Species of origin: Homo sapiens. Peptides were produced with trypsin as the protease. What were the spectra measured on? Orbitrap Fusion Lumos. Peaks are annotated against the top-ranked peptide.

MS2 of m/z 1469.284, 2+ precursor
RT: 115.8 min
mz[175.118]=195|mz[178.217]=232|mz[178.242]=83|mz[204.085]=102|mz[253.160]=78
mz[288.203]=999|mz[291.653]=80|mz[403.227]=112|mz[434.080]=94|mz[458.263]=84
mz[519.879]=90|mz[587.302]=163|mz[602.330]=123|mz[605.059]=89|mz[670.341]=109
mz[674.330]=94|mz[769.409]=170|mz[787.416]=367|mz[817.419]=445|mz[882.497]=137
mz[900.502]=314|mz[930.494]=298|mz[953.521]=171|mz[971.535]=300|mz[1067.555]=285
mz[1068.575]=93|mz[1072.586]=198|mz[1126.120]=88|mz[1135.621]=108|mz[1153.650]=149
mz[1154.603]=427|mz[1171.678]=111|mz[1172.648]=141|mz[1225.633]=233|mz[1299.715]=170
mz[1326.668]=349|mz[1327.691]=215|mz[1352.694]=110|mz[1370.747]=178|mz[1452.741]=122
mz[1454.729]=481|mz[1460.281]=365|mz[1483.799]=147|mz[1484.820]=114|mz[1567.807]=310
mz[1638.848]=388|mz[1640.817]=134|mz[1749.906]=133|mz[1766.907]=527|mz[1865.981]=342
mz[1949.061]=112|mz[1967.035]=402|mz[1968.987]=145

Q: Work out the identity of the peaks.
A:
175.118	y1
288.203	y2
403.227	y3
458.263	b4
587.302	b5
602.330	y5
670.341	b6-H2O
769.409	b7-H2O
787.416	b7
817.419	y7
882.497	b8-H2O
900.502	b8
930.494	y8
953.521	b9-H2O
971.535	b9
1067.555	y9
1072.586	b10
1153.650	b11-H2O
1154.603	y10
1225.633	y11
1299.715	b12
1326.668	y12
1370.747	b13
1454.729	y13
1460.281	precursor-H2O^2
1567.807	y14
1638.848	y15
1749.906	y16-NH3
1766.907	y16
1865.981	y17
1967.035	y18

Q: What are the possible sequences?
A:
  LSKEETVLATVQALQTASHLSQQADLR (prob. 0.99)